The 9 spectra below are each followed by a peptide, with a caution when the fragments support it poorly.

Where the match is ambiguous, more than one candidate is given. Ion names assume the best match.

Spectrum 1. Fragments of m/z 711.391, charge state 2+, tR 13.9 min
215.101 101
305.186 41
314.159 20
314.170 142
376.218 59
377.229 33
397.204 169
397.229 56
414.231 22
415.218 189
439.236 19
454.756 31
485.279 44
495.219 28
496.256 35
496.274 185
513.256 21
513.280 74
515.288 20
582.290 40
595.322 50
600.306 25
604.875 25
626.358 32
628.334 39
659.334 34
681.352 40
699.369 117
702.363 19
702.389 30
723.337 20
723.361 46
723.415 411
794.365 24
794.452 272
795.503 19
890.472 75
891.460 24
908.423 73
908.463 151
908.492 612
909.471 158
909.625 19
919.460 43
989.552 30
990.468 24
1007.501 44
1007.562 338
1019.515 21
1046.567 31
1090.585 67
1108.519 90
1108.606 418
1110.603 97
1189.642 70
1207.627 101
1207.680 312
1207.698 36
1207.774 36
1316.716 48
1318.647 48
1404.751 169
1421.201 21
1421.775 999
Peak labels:
m/z 215.101: b2+
m/z 305.186: y3+
m/z 314.170: b3+
m/z 376.218: y4+
m/z 397.204: b4-H2O+
m/z 415.218: b4+
m/z 454.756: y9++
m/z 496.256: y5-NH3+
m/z 496.274: b5-H2O+
m/z 513.280: y5+
m/z 626.358: y6+
m/z 628.334: b6+
m/z 681.352: b7-H2O+
m/z 699.369: b7+
m/z 702.389: precursor-H2O++
m/z 723.415: y7+
m/z 794.452: y8+
m/z 890.472: y9-H2O+
m/z 891.460: y9-NH3+
m/z 908.492: y9+
m/z 989.552: y10-H2O+
m/z 1007.562: y10+
m/z 1046.567: b10+
m/z 1090.585: y11-H2O+
m/z 1108.606: y11+
m/z 1207.680: y12+
m/z 1421.775: precursor+
Leading candidate: DVVTVNAPLHAGTK (99%)

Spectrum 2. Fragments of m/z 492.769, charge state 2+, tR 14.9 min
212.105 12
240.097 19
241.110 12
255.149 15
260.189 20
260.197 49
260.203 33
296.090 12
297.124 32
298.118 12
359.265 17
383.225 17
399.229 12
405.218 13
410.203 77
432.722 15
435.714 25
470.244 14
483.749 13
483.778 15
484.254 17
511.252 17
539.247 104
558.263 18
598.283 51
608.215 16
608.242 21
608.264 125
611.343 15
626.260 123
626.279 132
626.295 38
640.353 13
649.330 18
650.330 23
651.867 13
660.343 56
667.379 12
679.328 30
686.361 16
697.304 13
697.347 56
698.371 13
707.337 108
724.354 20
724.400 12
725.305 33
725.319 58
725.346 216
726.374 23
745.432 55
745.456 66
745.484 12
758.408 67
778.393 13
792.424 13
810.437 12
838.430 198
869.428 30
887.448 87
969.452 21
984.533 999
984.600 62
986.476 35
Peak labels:
m/z 212.105: a2+
m/z 240.097: b2+
m/z 260.197: y2+
m/z 359.265: y3+
m/z 410.203: b4+
m/z 484.254: precursor-NH3++
m/z 511.252: a5+
m/z 539.247: b5+
m/z 598.283: a6+
m/z 608.264: b6-H2O+
m/z 626.279: b6+
m/z 697.347: a7+
m/z 707.337: b7-H2O+
m/z 725.346: b7+
m/z 810.437: a8+
m/z 838.430: b8+
m/z 984.533: precursor+
Leading candidate: QE(-h2o)GLESVLK (80%) or QEGLES(-h2o)VLK (5%) or something else (15%)

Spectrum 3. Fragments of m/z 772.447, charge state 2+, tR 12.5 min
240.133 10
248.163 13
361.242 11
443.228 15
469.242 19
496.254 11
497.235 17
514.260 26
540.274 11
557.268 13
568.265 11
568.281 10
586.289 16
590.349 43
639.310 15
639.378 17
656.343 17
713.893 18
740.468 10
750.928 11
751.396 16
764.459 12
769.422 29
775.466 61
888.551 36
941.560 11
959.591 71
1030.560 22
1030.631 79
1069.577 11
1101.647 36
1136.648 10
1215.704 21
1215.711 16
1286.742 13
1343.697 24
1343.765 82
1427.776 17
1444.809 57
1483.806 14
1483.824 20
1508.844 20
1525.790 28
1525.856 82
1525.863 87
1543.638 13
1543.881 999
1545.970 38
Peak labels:
m/z 240.133: b3-H2O+
m/z 248.163: y2+
m/z 361.242: y3+
m/z 443.228: b5+
m/z 496.254: b6-H2O+
m/z 497.235: b6-NH3+
m/z 514.260: b6+
m/z 568.265: b7-NH3+
m/z 590.349: y5+
m/z 639.310: b8-NH3+
m/z 656.343: b8+
m/z 713.893: y14-H2O++
m/z 751.396: b9-H2O+
m/z 769.422: b9+
m/z 775.466: y6+
m/z 888.551: y7+
m/z 941.560: y8-H2O+
m/z 959.591: y8+
m/z 1030.631: y9+
m/z 1101.647: y10+
m/z 1215.704: y11+
m/z 1286.742: y12+
m/z 1343.765: y13+
m/z 1427.776: y14-NH3+
m/z 1444.809: y14+
m/z 1543.881: precursor+
Leading candidate: VTGANAAAIK(cam)QTITK (90%)

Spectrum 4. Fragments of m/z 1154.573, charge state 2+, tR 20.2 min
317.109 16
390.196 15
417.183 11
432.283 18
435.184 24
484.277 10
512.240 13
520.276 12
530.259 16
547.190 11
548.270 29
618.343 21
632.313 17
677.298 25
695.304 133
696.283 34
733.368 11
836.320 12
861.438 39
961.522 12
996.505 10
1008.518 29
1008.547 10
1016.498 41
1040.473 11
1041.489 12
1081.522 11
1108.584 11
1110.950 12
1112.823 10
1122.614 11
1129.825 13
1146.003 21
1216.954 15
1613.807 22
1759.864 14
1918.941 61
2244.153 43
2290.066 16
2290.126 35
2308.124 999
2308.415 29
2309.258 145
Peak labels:
m/z 390.196: b3+
m/z 432.283: y4+
m/z 520.276: a5+
m/z 530.259: b5-H2O+
m/z 548.270: b5+
m/z 618.343: y6+
m/z 677.298: b6-H2O+
m/z 695.304: b6+
m/z 733.368: y7+
m/z 861.438: y8+
m/z 1008.518: y9+
m/z 1016.498: y18++
m/z 1040.473: b9+
m/z 1613.807: y14+
m/z 1918.941: y17+
m/z 2308.124: precursor+
Leading candidate: FEISAM(ox)PTFLFFQN(deam)GEVVSK (98%)

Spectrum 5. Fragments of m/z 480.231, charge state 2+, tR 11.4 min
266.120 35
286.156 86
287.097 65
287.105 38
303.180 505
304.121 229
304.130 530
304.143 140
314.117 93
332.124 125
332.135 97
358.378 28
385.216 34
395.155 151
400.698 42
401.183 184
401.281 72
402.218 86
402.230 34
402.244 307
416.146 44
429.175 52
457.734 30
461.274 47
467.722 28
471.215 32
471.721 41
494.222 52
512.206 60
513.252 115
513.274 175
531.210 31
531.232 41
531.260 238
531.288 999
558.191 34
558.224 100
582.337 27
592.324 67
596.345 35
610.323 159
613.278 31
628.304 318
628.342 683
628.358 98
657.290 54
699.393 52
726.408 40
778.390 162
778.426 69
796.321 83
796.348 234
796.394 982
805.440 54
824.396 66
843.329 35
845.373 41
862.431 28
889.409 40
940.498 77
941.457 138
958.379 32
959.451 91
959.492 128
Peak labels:
m/z 286.156: y2-NH3+
m/z 303.180: y2+
m/z 304.130: a3+
m/z 314.117: b3-H2O+
m/z 332.124: b3+
m/z 385.216: y3-NH3+
m/z 395.155: internal-D(-h2o)APE
m/z 401.183: a4+
m/z 402.244: y3+
m/z 429.175: b4+
m/z 471.721: precursor-NH3++
m/z 513.274: y4-H2O+
m/z 531.288: y4+
m/z 558.224: b5+
m/z 610.323: y5-H2O+
m/z 628.342: y5+
m/z 657.290: b6+
m/z 778.390: y7-H2O+
m/z 796.394: y7+
Leading candidate: YD(-h2o)APEVQR (85%) or something else (15%)

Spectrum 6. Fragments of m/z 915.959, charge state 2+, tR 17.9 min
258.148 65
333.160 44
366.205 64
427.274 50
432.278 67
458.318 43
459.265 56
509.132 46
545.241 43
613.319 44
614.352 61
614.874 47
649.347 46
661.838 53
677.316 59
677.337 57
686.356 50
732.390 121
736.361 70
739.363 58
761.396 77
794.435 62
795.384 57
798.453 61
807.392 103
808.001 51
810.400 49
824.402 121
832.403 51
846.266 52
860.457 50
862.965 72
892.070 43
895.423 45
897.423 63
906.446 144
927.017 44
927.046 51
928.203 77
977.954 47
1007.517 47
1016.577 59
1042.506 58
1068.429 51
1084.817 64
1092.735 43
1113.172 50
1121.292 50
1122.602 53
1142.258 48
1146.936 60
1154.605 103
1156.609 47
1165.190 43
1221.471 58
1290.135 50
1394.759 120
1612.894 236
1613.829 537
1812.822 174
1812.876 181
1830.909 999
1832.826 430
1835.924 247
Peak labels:
m/z 432.278: y4+
m/z 677.337: b6+
m/z 732.390: y7+
m/z 824.402: b7+
m/z 860.457: y8+
m/z 1007.517: y9+
m/z 1154.605: y10+
m/z 1830.909: precursor+
Leading candidate: AM(ox)PTFLFFQNGEVVSK (80%) or something else (20%)

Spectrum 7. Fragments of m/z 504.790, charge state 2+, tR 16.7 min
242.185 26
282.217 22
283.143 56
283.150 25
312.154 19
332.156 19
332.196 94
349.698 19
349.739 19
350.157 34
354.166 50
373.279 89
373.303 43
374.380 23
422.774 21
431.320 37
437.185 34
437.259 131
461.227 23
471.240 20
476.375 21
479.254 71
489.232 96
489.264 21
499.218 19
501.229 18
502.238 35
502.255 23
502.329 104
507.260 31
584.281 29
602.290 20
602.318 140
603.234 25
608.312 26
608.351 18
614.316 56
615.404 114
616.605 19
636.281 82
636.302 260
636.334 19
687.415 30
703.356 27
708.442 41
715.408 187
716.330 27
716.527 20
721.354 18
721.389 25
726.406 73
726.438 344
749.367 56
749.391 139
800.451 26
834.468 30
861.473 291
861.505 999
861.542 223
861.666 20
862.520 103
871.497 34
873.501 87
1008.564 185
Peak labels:
m/z 242.185: y2-H2O+
m/z 283.143: a2+
m/z 373.279: y3+
m/z 489.232: internal-YT(-h2o)IE
m/z 502.329: y4+
m/z 507.260: b4+
m/z 615.404: y5+
m/z 636.302: b5+
m/z 721.389: a6+
m/z 749.391: b6+
m/z 861.505: y7+
Leading candidate: FYT(-h2o)IEILK (90%)

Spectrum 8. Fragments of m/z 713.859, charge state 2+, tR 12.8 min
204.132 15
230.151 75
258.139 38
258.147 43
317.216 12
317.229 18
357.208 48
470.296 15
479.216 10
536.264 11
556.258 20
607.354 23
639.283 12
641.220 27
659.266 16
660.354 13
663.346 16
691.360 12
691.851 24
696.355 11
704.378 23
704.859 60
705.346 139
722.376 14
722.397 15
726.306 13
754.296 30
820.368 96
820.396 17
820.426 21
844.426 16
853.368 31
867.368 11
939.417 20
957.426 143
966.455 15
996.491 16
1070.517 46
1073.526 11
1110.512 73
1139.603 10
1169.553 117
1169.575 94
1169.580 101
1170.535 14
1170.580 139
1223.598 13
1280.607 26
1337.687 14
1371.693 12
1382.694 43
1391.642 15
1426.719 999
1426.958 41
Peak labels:
m/z 204.132: y2+
m/z 230.151: a2+
m/z 258.147: b2+
m/z 317.216: y3+
m/z 357.208: b3+
m/z 470.296: b4+
m/z 479.216: y9++
m/z 607.354: b5+
m/z 704.378: b6-H2O+
m/z 704.859: precursor-H2O++
m/z 705.346: y7+
m/z 722.376: b6+
m/z 820.368: y8+
m/z 939.417: y9-H2O+
m/z 957.426: y9+
m/z 1070.517: y10+
m/z 1110.512: b10+
m/z 1169.580: y11+
m/z 1170.580: y11+ iso1
m/z 1223.598: b11+
m/z 1280.607: b12+
m/z 1426.719: precursor+
Leading candidate: (cam)-TVVIHDGTDDLGK (60%) or something else (40%)

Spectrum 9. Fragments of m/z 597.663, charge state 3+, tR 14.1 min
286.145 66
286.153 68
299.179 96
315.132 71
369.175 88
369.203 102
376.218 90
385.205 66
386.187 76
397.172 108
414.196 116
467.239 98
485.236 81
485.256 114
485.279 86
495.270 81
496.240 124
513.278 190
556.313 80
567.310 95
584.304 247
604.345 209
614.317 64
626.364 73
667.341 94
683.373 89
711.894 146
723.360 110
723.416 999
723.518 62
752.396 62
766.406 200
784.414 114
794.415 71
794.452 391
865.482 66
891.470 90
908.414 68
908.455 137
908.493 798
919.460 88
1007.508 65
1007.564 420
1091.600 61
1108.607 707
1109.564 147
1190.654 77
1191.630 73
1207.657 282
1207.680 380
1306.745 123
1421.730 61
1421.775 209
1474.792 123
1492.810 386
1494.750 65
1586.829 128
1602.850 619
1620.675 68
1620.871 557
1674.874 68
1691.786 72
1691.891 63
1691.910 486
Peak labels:
m/z 315.132: internal-QAD
m/z 376.218: y4+
m/z 414.196: internal-QADV
m/z 485.236: b5+
m/z 495.270: y5-H2O+
m/z 513.278: y5+
m/z 556.313: a6+
m/z 584.304: b6+
m/z 604.345: y12++
m/z 626.364: y6+
m/z 683.373: b7+
m/z 723.416: y7+
m/z 766.406: b8-H2O+
m/z 784.414: b8+
m/z 794.452: y8+
m/z 865.482: b9-H2O+
m/z 891.470: y9-NH3+
m/z 908.493: y9+
m/z 1007.564: y10+
m/z 1108.607: y11+
m/z 1190.654: y12-NH3+
m/z 1207.680: y12+
m/z 1306.745: y13+
m/z 1421.775: y14+
m/z 1474.792: y15-H2O+
m/z 1492.810: y15+
m/z 1602.850: y16-H2O+
m/z 1620.871: y16+
m/z 1674.874: y17-NH3+
m/z 1691.910: y17+
Leading candidate: VAQADVVTVNAPLHAGTK (99%)

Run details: Digestion enzyme: trypsin. MS2 spectra: CID, acquired on autoflex.